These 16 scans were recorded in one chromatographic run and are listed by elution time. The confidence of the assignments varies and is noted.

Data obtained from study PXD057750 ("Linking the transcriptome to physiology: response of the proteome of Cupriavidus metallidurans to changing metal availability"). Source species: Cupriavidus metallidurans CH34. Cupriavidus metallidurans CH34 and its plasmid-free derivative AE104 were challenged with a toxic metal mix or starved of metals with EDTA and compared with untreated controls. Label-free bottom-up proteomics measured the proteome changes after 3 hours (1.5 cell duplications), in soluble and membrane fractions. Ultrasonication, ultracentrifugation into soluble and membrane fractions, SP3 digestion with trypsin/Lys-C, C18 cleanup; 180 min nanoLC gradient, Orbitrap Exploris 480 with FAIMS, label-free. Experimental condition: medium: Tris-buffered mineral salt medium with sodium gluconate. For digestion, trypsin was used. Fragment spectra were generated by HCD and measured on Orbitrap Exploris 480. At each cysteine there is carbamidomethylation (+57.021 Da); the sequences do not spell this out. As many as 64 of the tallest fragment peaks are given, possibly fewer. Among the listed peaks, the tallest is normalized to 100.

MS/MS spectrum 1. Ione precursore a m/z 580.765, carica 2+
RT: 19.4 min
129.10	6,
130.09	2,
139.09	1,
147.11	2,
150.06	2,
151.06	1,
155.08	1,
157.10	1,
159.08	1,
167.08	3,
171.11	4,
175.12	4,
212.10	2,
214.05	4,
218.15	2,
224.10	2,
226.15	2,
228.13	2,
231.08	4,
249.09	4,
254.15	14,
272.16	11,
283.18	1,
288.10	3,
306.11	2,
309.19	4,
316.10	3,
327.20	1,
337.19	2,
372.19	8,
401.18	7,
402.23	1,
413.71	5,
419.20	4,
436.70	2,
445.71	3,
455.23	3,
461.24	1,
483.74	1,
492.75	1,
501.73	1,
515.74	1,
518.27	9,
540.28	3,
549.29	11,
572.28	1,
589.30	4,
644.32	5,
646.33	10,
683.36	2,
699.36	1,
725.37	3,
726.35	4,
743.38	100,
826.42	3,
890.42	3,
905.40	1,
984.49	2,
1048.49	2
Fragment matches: y1+ +K at 147.11, y2+ +A at 218.15, y6+ at 644.32, y8+ +NM[Oxidation] at 905.40, y9++ +P at 501.73, b2+ +TG at 159.08, y1-H2O+ at 129.10, y1-NH3+ at 130.09, a3+ at 228.13
Proposed sequence: TGPNM[Oxidation]PEAEAK [90%]
Elemental formula: C47H77N13O19S; Calculated monoisotopic mass: 1159.5179 Da

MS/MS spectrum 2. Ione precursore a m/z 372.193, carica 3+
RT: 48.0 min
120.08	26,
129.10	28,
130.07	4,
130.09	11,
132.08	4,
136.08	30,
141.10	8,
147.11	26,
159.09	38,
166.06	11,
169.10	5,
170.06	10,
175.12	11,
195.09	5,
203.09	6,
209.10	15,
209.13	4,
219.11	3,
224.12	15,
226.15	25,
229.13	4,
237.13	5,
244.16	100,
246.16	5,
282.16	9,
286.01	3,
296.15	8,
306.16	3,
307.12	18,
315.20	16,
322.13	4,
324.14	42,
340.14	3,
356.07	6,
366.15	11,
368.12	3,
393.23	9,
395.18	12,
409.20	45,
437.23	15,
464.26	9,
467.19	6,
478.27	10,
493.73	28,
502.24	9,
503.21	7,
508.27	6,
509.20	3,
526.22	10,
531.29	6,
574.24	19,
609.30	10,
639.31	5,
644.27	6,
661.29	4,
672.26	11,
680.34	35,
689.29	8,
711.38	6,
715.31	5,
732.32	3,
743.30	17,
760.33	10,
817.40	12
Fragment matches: y1+ +R at 175.12, y2+ +A at 246.16, y3+ +F at 393.23, y4+ +A at 464.26, b2+ +VH at 237.13, b4+ +DD at 467.19, y2-NH3+ at 229.13, immonium F at 120.08
Proposed sequence: VHDDLAAFAR [90%]
Elemental formula: C49H75N15O15; Calculated monoisotopic mass: 1113.5567 Da
Another precursor seems to contribute: IWHAMYAPK/3 at m/z 372.86, with y1+ at 147.11, y2+ at 244.16, y3+ at 315.20, y4+ at 478.27, b4+ at 508.27, y5+ at 609.30, b5+ at 639.31, y6+ at 680.34, y7+ at 817.40

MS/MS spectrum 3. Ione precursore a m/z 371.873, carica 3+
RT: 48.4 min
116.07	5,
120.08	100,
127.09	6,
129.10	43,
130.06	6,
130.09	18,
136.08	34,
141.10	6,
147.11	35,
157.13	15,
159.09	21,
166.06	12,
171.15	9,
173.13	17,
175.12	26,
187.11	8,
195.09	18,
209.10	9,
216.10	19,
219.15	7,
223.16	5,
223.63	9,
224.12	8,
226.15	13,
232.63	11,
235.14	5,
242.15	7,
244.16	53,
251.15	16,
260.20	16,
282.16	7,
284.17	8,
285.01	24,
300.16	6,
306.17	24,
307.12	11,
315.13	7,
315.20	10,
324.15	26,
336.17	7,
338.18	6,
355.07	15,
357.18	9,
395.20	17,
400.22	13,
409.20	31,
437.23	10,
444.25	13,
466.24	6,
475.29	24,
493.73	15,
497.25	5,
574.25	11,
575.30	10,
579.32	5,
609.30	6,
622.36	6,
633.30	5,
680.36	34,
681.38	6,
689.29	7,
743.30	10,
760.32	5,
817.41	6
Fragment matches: y1+ +K at 147.11, y2+ +L at 260.20, y4+ +SQ at 475.29, y5+ +F at 622.36, b3+ +SLH at 338.18, b4+ +G at 395.20, y1-H2O+ at 129.10, y1-NH3+ at 130.09, a2+ at 173.13, immonium F at 120.08
Proposed sequence: SLHGPFSQLK [99%]
Elemental formula: C51H80N14O14; Calculated monoisotopic mass: 1112.5978 Da

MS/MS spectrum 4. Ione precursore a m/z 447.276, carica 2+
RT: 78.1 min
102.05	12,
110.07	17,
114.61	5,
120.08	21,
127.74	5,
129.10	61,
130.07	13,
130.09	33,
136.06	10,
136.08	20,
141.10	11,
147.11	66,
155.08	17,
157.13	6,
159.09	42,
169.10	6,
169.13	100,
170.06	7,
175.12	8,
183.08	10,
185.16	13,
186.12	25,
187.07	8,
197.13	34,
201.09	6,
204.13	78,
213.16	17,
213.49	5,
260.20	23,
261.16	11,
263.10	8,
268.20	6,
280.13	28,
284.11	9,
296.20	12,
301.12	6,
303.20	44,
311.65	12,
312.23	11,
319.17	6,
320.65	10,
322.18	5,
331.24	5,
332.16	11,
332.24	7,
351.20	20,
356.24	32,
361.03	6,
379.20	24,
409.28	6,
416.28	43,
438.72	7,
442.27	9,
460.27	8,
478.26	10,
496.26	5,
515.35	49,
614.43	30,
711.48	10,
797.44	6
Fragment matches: y1+ +K at 147.11, y2+ +G at 204.13, y3+ +V at 303.20, y4+ +L at 416.28, y5+ +V at 515.35, y6+ +V at 614.43, y7+ +P at 711.48, y7++ at 356.24, b2+ +[Gln->pyro-Glu]-QA at 183.08, b3+ +P at 280.13, b4+ +V at 379.20, b5+ +V at 478.26, y1-H2O+ at 129.10, y1-NH3+ at 130.09, y2-H2O+ at 186.12, b3-NH3+ at 263.10, a2+ at 155.08, a4+ at 351.20, AP-CO internal at 141.10, AP internal at 169.10, PV-CO internal at 169.13, VL-CO internal at 185.16, PV internal at 197.13, VL internal at 213.16, PVV internal at 296.20, VVL internal at 312.23, PVVL internal at 409.28
Proposed sequence: [Gln->pyro-Glu]-QAPVVLVGK [99%]
Elemental formula: C42H72N10O11; Calculated monoisotopic mass: 892.5382 Da

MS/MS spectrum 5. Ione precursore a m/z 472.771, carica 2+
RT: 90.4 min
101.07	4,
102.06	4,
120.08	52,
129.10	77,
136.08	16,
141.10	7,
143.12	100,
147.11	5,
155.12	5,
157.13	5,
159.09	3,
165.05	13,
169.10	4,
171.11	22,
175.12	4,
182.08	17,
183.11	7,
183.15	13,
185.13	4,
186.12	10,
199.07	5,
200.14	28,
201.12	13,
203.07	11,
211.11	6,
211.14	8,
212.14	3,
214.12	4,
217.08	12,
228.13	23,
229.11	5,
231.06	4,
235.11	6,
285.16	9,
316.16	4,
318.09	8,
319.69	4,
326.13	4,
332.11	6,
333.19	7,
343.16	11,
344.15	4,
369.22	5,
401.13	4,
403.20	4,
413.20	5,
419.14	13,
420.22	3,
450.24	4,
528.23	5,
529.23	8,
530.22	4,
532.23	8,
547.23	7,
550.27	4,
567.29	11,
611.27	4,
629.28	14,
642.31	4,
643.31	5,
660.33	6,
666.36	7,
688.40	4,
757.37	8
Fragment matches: y1+ +K at 147.11, y2+ +W at 333.19, b2+ +LA at 185.13, y1-H2O+ at 129.10, y2-NH3+ at 316.16, a2+ at 157.13, immonium Q at 101.07, immonium W at 159.09
Proposed sequence: LAQLWWK [90%]
Elemental formula: C48H69N11O9; Calculated monoisotopic mass: 943.5280 Da

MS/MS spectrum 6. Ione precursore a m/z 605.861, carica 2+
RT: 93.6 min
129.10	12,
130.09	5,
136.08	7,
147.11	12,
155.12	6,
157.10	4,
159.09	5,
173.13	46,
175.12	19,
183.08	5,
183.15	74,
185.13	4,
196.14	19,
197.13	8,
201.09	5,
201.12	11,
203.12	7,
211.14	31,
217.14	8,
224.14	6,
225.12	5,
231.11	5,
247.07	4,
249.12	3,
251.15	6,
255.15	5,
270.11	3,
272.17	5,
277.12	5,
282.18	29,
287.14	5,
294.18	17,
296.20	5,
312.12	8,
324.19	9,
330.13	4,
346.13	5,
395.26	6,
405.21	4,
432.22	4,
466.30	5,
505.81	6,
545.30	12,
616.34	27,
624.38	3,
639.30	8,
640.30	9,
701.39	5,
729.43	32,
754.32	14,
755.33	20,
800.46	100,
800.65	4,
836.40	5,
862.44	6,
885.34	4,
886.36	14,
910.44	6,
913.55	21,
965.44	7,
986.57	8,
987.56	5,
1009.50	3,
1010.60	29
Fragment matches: y1+ +R at 175.12, y3+ +QE at 432.22, y4+ +I at 545.30, y5+ +A at 616.34, y6+ +L at 729.43, y7+ +A at 800.46, y8+ +I at 913.55, y9+ +P at 1010.60, y9++ at 505.81, b2+ +SI at 201.12, y2-NH3+ at 287.14, a2+ at 173.13, PIA internal at 282.18, IPIA internal at 395.26, PIALA internal at 466.30
Proposed sequence: SIPIALAIQER [99%]
Elemental formula: C54H95N15O16; Calculated monoisotopic mass: 1209.7081 Da

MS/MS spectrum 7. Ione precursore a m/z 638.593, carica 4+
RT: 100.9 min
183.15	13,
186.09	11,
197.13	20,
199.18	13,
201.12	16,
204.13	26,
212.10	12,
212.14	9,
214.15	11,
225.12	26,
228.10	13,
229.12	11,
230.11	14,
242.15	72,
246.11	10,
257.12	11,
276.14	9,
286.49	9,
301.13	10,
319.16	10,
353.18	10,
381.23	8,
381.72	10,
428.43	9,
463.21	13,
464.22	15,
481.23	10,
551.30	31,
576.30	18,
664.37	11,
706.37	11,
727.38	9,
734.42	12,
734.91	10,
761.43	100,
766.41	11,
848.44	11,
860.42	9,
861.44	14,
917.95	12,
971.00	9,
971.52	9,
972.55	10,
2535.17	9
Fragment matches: y5+ at 551.30, y6+ +I at 664.37, y7+ +P at 761.43, y14++ at 766.41, y17++ +FVY at 971.00, b2+ +LQ at 242.15, b2-NH3+ at 225.12, a2+ at 214.15, SGT-H2O internal at 228.10, SGT internal at 246.11
Proposed sequence: LQLQQFVYHSGTLM[Oxidation]KPIYAAAR [90%]
Elemental formula: C117H183N31O31S; Calculated monoisotopic mass: 2550.3417 Da

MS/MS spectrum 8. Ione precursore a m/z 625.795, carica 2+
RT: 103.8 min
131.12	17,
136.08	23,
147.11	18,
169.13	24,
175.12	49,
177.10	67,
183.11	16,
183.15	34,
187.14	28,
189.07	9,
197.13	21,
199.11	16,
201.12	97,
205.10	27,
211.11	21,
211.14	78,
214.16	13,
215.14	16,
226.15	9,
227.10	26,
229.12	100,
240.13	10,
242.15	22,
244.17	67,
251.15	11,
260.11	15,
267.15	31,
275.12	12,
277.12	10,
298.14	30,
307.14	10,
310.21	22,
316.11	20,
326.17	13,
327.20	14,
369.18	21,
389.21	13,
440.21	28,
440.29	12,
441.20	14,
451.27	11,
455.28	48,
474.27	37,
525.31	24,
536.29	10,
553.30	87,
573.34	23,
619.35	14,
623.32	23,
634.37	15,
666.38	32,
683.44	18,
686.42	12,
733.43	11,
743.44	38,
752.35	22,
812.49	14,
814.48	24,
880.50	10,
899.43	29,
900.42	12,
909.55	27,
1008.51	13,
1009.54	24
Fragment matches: y1+ +K at 147.11, y3+ +NQ at 389.21, y4+ +F at 536.29, y5+ +S at 623.32, y6+ +E at 752.35, y7+ +F at 899.43, b2+ +GF at 205.10, y7-H2O++ at 441.20, a2+ at 177.10
Proposed sequence: GFFFESFNQK [90%]
Elemental formula: C61H79N13O16; Calculated monoisotopic mass: 1249.5768 Da

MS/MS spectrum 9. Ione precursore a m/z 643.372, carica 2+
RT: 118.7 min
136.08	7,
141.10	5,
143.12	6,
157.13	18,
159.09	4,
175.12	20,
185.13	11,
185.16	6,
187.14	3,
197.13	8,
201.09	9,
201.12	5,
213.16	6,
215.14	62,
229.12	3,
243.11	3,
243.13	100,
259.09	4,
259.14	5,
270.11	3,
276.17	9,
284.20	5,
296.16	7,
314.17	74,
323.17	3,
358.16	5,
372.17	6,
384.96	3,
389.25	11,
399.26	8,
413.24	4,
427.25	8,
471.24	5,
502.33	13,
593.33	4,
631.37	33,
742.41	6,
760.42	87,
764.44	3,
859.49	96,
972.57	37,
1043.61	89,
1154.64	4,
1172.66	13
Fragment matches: y1+ +R at 175.12, y2+ +T at 276.17, y3+ +I at 389.25, y4+ +L at 502.33, y5+ +E at 631.37, y6+ +E at 760.42, y7+ +V at 859.49, y8+ +L at 972.57, y9+ +A at 1043.61, y10+ +E at 1172.66, b2+ +LE at 243.13, b3+ +A at 314.17, b4+ +L at 427.25, y2-NH3+ at 259.14, y6-H2O+ at 742.41, y10-H2O+ at 1154.64, b3-H2O+ at 296.16, a2+ at 215.14, a4+ at 399.26, AL-CO internal at 157.13, AL internal at 185.13, LV-CO internal at 185.16, EA internal at 201.09, VE-CO internal at 201.12, LV internal at 213.16, VE internal at 229.12, EE internal at 259.09, ALV internal at 284.20, EEL internal at 372.17, EALV internal at 413.24, LVEE internal at 471.24
Proposed sequence: LEALVEELITR [99%]
Elemental formula: C57H100N14O19; Calculated monoisotopic mass: 1284.7289 Da

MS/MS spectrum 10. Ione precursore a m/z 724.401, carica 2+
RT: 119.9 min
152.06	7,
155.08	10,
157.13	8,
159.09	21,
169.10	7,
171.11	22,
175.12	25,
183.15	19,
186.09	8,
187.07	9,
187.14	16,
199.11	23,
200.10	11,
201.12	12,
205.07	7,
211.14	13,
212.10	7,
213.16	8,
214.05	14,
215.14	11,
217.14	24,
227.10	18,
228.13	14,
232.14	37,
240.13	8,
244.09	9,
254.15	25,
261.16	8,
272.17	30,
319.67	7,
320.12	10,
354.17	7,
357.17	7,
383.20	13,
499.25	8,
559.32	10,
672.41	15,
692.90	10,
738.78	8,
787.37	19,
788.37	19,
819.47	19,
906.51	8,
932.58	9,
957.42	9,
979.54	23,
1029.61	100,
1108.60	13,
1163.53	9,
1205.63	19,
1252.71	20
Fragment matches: y1+ +R at 175.12, y2+ +G at 232.14, y5+ +VID at 559.32, y6+ +L at 672.41, y7+ +F at 819.47, y9+ +PL at 1029.61, b2+ +VA at 171.11, b3-H2O+ at 254.15, ATM[Oxidation] internal at 320.12
Proposed sequence: VATM[Oxidation]PLFLVIDGR [99%]
Elemental formula: C66H110N16O18S; Calculated monoisotopic mass: 1446.7905 Da

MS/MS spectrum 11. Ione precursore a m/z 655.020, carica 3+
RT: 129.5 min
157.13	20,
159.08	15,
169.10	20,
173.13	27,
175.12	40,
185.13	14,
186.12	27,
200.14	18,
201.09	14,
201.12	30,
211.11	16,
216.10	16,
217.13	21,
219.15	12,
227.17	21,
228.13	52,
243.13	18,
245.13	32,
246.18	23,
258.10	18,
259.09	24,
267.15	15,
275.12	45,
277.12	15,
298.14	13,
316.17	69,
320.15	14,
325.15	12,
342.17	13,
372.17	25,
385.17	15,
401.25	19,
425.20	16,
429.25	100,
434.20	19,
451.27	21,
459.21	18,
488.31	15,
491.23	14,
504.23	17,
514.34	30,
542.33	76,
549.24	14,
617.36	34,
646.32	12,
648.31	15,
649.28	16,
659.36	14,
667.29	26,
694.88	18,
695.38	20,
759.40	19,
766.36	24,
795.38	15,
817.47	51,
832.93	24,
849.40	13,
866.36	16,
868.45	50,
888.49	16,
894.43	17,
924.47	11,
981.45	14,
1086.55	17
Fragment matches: y1+ +R at 175.12, y3++ +PV at 186.12, y8++ at 451.27, y12++ at 659.36, y13++ +A at 694.88, y14++ +E at 759.40, y15++ +F at 832.93, y16++ +A at 868.45, b2+ +VQ at 228.13, b6+ at 646.32, y10-NH3+ at 1086.55, b2-NH3+ at 211.11, a2+ at 200.14, y13++ iso1 at 695.38
Proposed sequence: VQAFEATLSDLFGGRPVR [90%]
Elemental formula: C88H139N25O26; Calculated monoisotopic mass: 1962.0323 Da

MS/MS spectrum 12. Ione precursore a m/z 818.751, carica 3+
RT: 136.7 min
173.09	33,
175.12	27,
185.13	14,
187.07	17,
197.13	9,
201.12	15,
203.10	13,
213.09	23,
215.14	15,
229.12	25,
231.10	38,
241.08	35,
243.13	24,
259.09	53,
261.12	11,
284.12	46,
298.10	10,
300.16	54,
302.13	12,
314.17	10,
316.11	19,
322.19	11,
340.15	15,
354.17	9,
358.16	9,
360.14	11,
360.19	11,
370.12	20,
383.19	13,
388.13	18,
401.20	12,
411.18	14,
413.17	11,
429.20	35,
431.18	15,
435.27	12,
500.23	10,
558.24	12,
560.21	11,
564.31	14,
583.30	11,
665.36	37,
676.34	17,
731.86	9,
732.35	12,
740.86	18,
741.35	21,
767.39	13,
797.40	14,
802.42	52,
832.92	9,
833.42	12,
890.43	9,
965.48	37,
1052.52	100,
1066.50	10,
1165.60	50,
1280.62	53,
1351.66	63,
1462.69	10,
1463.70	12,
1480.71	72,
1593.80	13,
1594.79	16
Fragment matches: y1+ +R at 175.12, y10+ at 1066.50, b2+ +EG at 187.07, b4+ +TL at 401.20, b4-H2O+ at 383.19
Proposed sequence: EGTLVVPYVMSLVNNAPHATEGR [60%]
Another precursor seems to contribute: ATEEELDAIEADISYHTELFR/3 at m/z 818.06, with b2+ at 173.09, b3+ at 302.13, y2+ at 322.19, b4+ at 431.18, y3+ at 435.27, y4+ at 564.31, y5+ at 665.36, y6+ at 802.42, y7+ at 965.48, y8+ at 1052.52, y9+ at 1165.60, y10+ at 1280.62, y11+ at 1351.66, y12+ at 1480.71, y13+ at 1593.80

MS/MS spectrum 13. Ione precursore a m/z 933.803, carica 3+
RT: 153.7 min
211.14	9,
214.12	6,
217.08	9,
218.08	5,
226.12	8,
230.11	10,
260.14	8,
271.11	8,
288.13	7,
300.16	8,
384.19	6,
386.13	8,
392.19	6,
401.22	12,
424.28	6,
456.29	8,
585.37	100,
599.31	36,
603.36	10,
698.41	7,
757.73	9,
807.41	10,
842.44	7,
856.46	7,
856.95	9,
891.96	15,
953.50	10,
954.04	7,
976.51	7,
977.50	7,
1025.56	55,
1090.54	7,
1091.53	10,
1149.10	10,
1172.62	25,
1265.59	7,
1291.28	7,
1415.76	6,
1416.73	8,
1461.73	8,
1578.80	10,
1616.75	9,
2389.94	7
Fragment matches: y5+ at 585.37, y9+ at 1025.56, y10+ +F at 1172.62, y12+ +DK at 1415.76, y13+ +Y at 1578.80, b2+ +WT at 288.13, a2+ at 260.14, DIA internal at 300.16
Proposed sequence: WTDTYDIAAALYDKFPEVDPLTVR [90%]
Elemental formula: C130H191N29O40; Calculated monoisotopic mass: 2798.3803 Da

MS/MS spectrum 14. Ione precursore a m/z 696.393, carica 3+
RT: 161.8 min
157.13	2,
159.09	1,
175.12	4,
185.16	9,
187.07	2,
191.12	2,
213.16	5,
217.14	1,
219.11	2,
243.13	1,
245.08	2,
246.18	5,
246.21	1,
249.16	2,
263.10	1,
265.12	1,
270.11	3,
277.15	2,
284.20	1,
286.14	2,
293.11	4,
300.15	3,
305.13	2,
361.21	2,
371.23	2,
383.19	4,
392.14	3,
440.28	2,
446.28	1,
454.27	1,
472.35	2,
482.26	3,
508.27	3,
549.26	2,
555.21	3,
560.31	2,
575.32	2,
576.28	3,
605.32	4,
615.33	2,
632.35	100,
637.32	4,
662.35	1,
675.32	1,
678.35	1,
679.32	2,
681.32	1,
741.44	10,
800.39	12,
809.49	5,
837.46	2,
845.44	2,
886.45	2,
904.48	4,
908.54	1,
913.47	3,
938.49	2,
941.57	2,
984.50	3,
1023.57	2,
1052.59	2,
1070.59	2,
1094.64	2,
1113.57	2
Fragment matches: y4+ at 472.35, y7+ +PGD at 741.44, y9+ +SL at 941.57, b2+ +EL at 243.13, b3+ +K at 371.23, b8+ at 904.48, y10-H2O+ at 1052.59, b8-H2O+ at 886.45
Proposed sequence: ELKDIAAYIESLPGDLVLK [90%]
Elemental formula: C96H159N21O30; Calculated monoisotopic mass: 2086.1562 Da
Another precursor seems to contribute: VLAFEDLGMEAIYEFDVK/3 at m/z 697.01, with b2+ at 213.16, y2+ at 246.18, b3+ at 284.20, y3+ at 361.21, y4+ at 508.27, b5+ at 560.31, y5+ at 637.32, y6+ at 800.39, b8+ at 845.44, y7+ at 913.47, y8+ at 984.50

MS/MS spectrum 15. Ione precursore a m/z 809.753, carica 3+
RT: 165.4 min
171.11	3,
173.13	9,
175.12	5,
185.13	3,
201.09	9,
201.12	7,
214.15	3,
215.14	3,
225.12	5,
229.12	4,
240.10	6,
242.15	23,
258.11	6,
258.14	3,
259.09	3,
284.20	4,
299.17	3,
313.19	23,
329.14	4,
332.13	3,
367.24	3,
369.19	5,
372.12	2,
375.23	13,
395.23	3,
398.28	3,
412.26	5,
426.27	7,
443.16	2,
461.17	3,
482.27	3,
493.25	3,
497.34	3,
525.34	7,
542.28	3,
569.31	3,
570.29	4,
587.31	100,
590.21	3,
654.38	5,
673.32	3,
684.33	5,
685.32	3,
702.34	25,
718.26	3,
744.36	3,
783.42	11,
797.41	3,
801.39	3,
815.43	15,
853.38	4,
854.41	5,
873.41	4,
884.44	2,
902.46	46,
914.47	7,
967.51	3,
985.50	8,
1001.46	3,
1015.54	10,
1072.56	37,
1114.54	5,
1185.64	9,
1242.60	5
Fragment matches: y3+ +RLS at 375.23, y5+ +PD at 587.31, y6+ +D at 702.34, y7+ +I at 815.43, y8+ +S at 902.46, y9+ +I at 1015.54, y10+ +G at 1072.56, y11+ +L at 1185.64, b2+ +LQ at 242.15, b3+ +A at 313.19, b4+ +L at 426.27, b5+ +V at 525.34, b6+ +E at 654.38, b7+ +E at 783.42, b8+ +M at 914.47, b9+ +A at 985.50, b10+ +E at 1114.54, b11+ +Q at 1242.60, y2-H2O+ at 201.12, y5-H2O+ at 569.31, y5-NH3+ at 570.29, y6-H2O+ at 684.33, y7-H2O+ at 797.41, y8-H2O+ at 884.44, b2-NH3+ at 225.12, a2+ at 214.15, a4+ at 398.28, a5+ at 497.34, LG internal at 171.11, AL internal at 185.13, AE internal at 201.09, VE internal at 229.12, EQ-H2O internal at 240.10, EQ internal at 258.11, GIS internal at 258.14, ALV internal at 284.20, QLG internal at 299.17, AEQ internal at 329.14, EMA internal at 332.13, PDR internal at 369.19, QALV internal at 412.26, EEMA internal at 461.17, PDRL internal at 482.27
Proposed sequence: LQALVEEMAEQLGISIDPDRLS [99%]
Elemental formula: C104H175N27O37S; Calculated monoisotopic mass: 2426.2363 Da

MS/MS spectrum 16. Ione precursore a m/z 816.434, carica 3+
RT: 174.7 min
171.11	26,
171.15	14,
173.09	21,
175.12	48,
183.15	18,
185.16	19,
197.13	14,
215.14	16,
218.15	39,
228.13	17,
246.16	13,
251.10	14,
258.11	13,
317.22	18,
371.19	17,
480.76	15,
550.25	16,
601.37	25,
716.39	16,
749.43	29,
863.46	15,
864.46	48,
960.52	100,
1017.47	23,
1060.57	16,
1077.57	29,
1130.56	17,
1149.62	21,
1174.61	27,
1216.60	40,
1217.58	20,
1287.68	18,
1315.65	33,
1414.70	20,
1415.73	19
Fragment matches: y1+ +R at 175.12, y5+ at 601.37, y6+ +D at 716.39, y7+ +F at 863.46, y8+ +P at 960.52, y8++ at 480.76, y10+ +DV at 1174.61, y11+ +I at 1287.68, b3+ +EAG at 258.11, a2+ at 173.09, AGV internal at 228.13
Proposed sequence: EAGVAIDYVLEIDVPFDAIIER [90%]
Elemental formula: C112H175N25O36; Calculated monoisotopic mass: 2446.2632 Da